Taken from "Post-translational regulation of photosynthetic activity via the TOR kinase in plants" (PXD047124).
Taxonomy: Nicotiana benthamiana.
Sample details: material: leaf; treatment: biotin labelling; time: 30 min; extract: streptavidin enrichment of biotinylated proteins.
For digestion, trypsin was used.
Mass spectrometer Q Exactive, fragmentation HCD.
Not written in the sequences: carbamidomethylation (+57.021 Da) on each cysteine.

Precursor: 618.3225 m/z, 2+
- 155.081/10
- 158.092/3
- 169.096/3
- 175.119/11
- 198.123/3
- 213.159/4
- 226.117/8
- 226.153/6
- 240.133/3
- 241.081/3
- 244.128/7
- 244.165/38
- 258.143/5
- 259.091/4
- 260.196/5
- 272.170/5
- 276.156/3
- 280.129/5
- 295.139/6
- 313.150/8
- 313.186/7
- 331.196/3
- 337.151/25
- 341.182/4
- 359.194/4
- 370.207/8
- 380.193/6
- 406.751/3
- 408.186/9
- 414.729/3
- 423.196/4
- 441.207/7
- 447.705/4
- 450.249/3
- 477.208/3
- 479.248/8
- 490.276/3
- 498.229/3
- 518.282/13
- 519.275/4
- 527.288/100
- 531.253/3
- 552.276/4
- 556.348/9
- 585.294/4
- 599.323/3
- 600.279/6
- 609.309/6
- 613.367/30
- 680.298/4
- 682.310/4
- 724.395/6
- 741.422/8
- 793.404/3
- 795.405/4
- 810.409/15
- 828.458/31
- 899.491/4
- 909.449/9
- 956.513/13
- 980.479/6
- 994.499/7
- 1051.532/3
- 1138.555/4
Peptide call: [-17.0265]-QAPGASQGPSKPK - high, 99%
PTMs: cyclisation to pyroglutamate on the N-terminus
Precursor mass error: -0.1 ppm
Bonds covered: 8 of 12
Observed mass: 1234.630 Da
Order not shown by the fragments: Q1-A2, P9-K11, P12-K13
Explained peaks: 527.288 -> y11++; 244.165 -> y2; 828.458 -> y8; 613.367 -> y6; 337.151 -> b4; 518.282 -> y11-H2O++; 956.513 -> y10; 155.081 -> a2; 556.348 -> y5; 408.186 -> b5; 226.117 -> int APG; 370.207 -> int GPSK; 741.422 -> y7; 313.150 -> int PGAS; 441.207 -> int PGASQ; 313.186 -> int PSK; 724.395 -> y7-NH3; 609.309 -> precursor-H2O++; 226.153 -> y2-H2O; 380.193 -> a5; 280.129 -> b3; 899.491 -> y9; 680.298 -> b8; 414.729 -> y8++; 169.096 -> int AP; 498.229 -> int PGASQG; 450.249 -> y9++; 477.208 -> b6-H2O
Another precursor seems to contribute: VSAANSRPPNPQ, 2+, precursor 619.32. Ions: 244.128 -> y2; 258.143 -> b3; 552.276 -> y5; 795.405 -> y7; 909.449 -> y8; 994.499 -> b10; 1051.532 -> y10; 1138.555 -> y11